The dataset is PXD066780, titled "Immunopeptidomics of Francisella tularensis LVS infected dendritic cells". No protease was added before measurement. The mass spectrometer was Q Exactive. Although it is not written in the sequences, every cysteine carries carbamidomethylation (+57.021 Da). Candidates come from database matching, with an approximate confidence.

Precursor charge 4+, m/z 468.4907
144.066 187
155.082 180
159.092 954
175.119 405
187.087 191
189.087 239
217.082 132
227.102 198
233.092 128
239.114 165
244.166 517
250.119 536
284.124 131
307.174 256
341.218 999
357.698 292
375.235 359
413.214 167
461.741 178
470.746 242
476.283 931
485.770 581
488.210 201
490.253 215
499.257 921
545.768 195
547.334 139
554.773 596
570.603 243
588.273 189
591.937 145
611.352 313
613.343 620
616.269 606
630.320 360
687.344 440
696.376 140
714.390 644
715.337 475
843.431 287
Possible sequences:
#1 DTDRQVWSGSKAAGAPPK (fairly high, 90%)
Modified residues: none
Chemical formula: C80H127N25O27
Calculated monoisotopic mass: 1869.9333 Da
Mass error: +0.2 ppm
Explained intensity: 38%
Backbone bonds with an ion: 8 of 17
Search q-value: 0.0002
Species: Mus musculus
Order taken from the database: D1-T2, D3-R4, S8-K11, A12-A15, P17-K18
Ion assignments: imm(W) (159.09); a2 (189.09); b2 (217.08); y2 (244.17); y3 (341.22); y11^2+ (485.77); b4 (488.21); a5 (588.27); y7 (611.35); b5 (616.27); a6 (687.34); b6 (715.34)